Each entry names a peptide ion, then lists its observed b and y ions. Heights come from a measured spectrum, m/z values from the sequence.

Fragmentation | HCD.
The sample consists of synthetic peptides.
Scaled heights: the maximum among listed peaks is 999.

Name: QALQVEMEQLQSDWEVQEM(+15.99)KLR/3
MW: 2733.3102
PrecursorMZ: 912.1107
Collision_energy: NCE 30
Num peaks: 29
175.119 305 y1
200.103 716 b2
288.203 153 y2
313.187 871 b3
416.298 115 y3
441.246 282 b4
540.314 127 b5
563.333 140 y4
617.816 143 y9(2+)
692.376 258 y5
718.846 128 y11(2+)
782.875 292 y12(2+)
820.435 483 y6
839.417 440 y13(2+)
903.446 450 y14(2+)
919.503 441 y7
967.967 305 y15(2+)
1033.488 707 y16(2+)
1048.546 281 y8
1057.498 138 b9
1098.009 999 y17(2+)
1147.543 877 y18(2+)
1211.573 414 y19(2+)
1234.625 419 y9
1268.115 379 y20(2+)
1349.652 130 y10
1436.684 607 y11
1500.700 255 b13
1564.742 146 y12

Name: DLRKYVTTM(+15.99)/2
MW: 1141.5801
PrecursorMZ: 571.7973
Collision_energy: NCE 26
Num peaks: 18
166.053 599 y1
229.118 16 b2
267.101 472 y2
368.149 213 y3
385.219 43 b3
388.227 18 b6(2+)
438.751 56 b7(2+)
457.742 40 y7(2+)
467.217 38 y4
489.274 179 b8(2+)
513.314 52 b4
514.284 999 y8(2+)
630.280 12 y5
676.378 59 b5
775.446 196 b6
876.494 130 b7
914.476 6 y7
977.541 91 b8

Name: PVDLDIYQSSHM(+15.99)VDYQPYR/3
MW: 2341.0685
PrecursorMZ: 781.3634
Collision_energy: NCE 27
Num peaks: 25
175.119 181 y1
197.128 536 b2
312.155 519 b3
425.239 107 b4
435.235 241 y3
540.266 281 b5
563.294 88 y4
628.301 101 b11(2+)
653.350 167 b6
699.809 117 y11(2+)
701.819 101 b12(2+)
726.357 278 y5
751.353 134 b13(2+)
763.838 156 y12(2+)
816.414 122 b7
841.384 207 y6
845.370 399 y13(2+)
901.912 252 y14(2+)
940.452 247 y7
959.425 360 y15(2+)
1015.967 226 y16(2+)
1073.481 999 y17(2+)
1087.488 115 y8
1123.015 279 y18(2+)
1398.611 105 y11

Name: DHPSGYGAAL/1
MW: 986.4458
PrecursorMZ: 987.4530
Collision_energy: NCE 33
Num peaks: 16
132.102 6 y1
203.139 36 y2
253.093 999 b2
274.176 14 y3
331.198 24 y4
350.146 166 b3
437.178 161 b4
494.199 157 b5
494.261 23 y5
551.282 40 y6
638.314 43 y7
657.263 220 b6
714.284 182 b7
735.367 905 y8
785.321 311 b8
856.358 226 b9

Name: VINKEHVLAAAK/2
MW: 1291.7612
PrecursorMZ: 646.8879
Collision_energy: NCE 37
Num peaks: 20
147.113 999 y1
213.160 530 b2
218.150 725 y2
289.187 409 y3
327.203 183 b3
360.224 331 y4
361.203 112 b6(2+)
410.737 126 b7(2+)
473.308 510 y5
483.790 217 y9(2+)
540.812 359 y10(2+)
572.377 150 y6
584.340 170 b5
597.354 110 y11(2+)
709.436 531 y7
721.399 552 b6
820.468 314 b7
838.478 421 y8
966.573 252 y9
1080.616 406 y10

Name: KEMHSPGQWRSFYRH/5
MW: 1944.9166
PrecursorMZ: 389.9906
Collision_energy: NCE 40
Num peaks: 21
156.077 999 y1
238.124 9 y3(2+)
258.145 26 b2
263.626 58 b4(2+)
289.152 9 y6(3+)
307.142 13 b5(2+)
311.658 13 y4(2+)
312.178 117 y2
355.174 10 y5(2+)
389.185 69 b3
433.225 33 y6(2+)
445.223 29 y10(3+)
475.241 100 y3
526.265 151 y7(2+)
590.294 90 y8(2+)
618.805 253 y9(2+)
619.298 147 b10(2+)
622.310 37 y4
667.331 39 y10(2+)
709.342 87 y5
710.847 14 y11(2+)

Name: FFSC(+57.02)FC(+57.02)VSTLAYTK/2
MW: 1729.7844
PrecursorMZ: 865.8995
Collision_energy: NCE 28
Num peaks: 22
147.113 99 y1
248.160 334 y2
295.144 661 b2
382.176 240 b3
411.224 382 y3
482.261 397 y4
542.207 114 b4
595.345 155 y5
675.315 135 y11(2+)
689.275 70 b5
696.393 190 y6
718.831 168 y12(2+)
783.425 905 y7
792.365 136 y13(2+)
849.306 36 b6
882.493 471 y8
948.374 57 b7
1042.524 999 y9
1189.592 810 y10
1320.575 19 b11
1349.623 299 y11
1436.655 659 y12

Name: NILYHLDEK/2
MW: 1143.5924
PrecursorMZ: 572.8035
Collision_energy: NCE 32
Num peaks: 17
147.113 145 y1
228.134 888 b2
276.155 407 y2
321.166 59 y5(2+)
341.218 294 b3
391.182 193 y3
402.698 65 y6(2+)
459.240 158 y7(2+)
504.266 353 y4
515.782 65 y8(2+)
641.325 634 y5
754.425 32 b6
804.389 678 y6
869.452 140 b7
917.473 999 y7
998.494 26 b8
1030.557 19 y8

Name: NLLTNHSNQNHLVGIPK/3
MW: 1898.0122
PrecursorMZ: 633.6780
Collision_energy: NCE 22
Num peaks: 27
147.113 33 y1
228.134 404 b2
244.166 419 y2
341.218 223 b3
382.245 19 y7(2+)
414.271 49 y4
442.266 34 b4
513.340 63 y5
603.833 79 y11(2+)
626.424 65 y6
637.305 130 b11(2+)
672.363 128 y12(2+)
693.368 27 b6
693.847 87 b12(2+)
729.384 211 y13(2+)
743.381 63 b13(2+)
763.482 25 y7
771.892 180 b14(2+)
779.908 798 y14(2+)
780.400 645 b7
828.434 539 b15(2+)
836.450 999 y15(2+)
894.443 14 b8
1005.584 14 y9
1022.501 12 b9
1136.544 14 b10
1206.659 21 y11

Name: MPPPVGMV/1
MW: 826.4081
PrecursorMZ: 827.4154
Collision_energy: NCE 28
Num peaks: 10
229.101 72 b2
306.148 5 y3
326.153 155 b3
423.206 18 b4
502.269 69 y5
522.274 74 b5
579.296 73 b6
599.322 999 y6
696.375 410 y7
710.336 102 b7

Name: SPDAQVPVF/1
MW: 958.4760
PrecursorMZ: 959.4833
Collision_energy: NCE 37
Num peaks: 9
166.086 23 y1
185.092 262 b2
265.155 104 y2
300.119 999 b3
362.207 185 y3
371.156 889 b4
461.276 31 y4
499.215 779 b5
598.283 94 b6

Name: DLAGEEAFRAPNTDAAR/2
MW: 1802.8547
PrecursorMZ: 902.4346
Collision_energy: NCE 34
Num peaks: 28
175.119 391 y1
229.118 215 b2
246.156 44 y2
300.155 96 b3
317.193 799 y3
357.177 39 b4
432.220 34 y4
486.219 42 b5
533.268 36 y5
559.789 14 y10(2+)
595.307 232 y11(2+)
615.262 44 b6
647.311 12 y6
659.829 223 y12(2+)
686.299 43 b7
724.350 13 y13(2+)
744.363 306 y7
752.861 32 y14(2+)
788.379 93 y15(2+)
815.401 288 y8
844.921 999 y16(2+)
989.469 142 b9
1060.506 51 b10
1271.601 21 b12
1372.649 98 b13
1487.676 476 b14
1558.713 81 b15
1629.750 60 b16

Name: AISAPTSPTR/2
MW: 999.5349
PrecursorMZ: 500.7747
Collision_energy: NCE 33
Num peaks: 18
175.119 25 y1
185.128 353 b2
272.160 148 b3
276.167 3 y2
329.680 506 y6(2+)
343.198 19 b4
365.198 25 y7(2+)
373.219 53 y3
408.714 1 y8(2+)
440.250 1 b5
460.251 83 y4
465.256 1 y9(2+)
561.299 94 y5
658.352 999 y6
729.389 127 y7
816.421 850 y8
826.430 7 b9
929.505 2 y9

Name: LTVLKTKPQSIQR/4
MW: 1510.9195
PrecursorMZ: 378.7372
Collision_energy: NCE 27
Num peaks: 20
175.119 62 y1
215.139 51 b2
303.178 113 y2
314.207 25 b3
362.552 30 y9(3+)
364.706 124 y6(2+)
400.247 203 y10(3+)
416.262 38 y3
428.754 74 y7(2+)
433.270 175 y11(3+)
466.952 999 y12(3+)
479.277 201 y8(2+)
503.294 122 y4
543.325 492 y9(2+)
599.867 775 y10(2+)
631.352 31 y5
649.401 28 y11(2+)
728.405 370 y6
856.500 36 y7
957.548 80 y8